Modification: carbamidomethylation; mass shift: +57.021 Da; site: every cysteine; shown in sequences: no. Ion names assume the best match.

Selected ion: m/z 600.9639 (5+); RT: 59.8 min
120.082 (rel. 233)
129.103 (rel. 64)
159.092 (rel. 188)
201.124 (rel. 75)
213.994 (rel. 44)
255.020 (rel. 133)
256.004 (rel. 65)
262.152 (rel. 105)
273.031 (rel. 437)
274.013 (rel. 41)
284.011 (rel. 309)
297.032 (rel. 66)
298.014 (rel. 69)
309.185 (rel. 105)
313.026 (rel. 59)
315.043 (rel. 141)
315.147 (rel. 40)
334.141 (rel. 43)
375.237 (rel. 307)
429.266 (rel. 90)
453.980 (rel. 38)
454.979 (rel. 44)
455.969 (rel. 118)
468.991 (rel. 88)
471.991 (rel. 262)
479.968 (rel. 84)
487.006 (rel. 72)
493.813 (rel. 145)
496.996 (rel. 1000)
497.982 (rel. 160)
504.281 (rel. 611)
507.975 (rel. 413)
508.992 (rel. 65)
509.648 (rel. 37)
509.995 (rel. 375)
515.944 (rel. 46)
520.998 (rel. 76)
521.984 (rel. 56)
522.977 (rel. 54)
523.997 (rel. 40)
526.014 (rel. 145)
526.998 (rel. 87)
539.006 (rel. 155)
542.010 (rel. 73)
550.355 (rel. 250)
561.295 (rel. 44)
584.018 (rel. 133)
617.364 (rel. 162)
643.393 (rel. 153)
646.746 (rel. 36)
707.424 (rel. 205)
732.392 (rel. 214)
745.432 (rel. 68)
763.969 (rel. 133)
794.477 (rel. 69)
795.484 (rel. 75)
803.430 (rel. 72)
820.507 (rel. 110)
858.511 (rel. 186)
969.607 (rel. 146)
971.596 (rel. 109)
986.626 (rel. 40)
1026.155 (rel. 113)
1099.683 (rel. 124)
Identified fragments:
imm. F: 120.082
imm. W: 159.092
internal LS: 201.124
y_2: 262.152
y_5^2: 309.185
internal WQ: 315.147
internal FAD: 334.141
y_3: 375.237
b_12^3: 429.266
b_10^2: 493.813
y_4: 504.281
b_14^3: 509.648
b_11^2: 550.355
y_5: 617.364
b_12^2: 643.393
b_18^3: 646.746
b_13^2: 707.424
y_6: 732.392
b_14^2: 763.969
y_14^2: 794.477
b_22^3: 795.484
y_7: 803.430
b_15^2: 820.507
y_15^2: 858.511
b_18^2: 969.607
b_10: 986.626
b_19^2: 1026.155
Call: AGKPHLVLGLLWQIIKIGLFADIELSR (firm)
Modified residues: none | Theoretical neutral mass: 2999.7688 Da | Precursor mass error: +4.8 ppm | Explained intensity: 42% | Protein match: Plastin-3 (PLS3, P13797) | Organism: Homo sapiens | Neutral mass: 2999.783 Da | Residues the ladder does not order: A1-L10, K16-G18, S26-R27

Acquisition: organism=Homo sapiens. Digest: trypsin. Acquired with HCD fragmentation.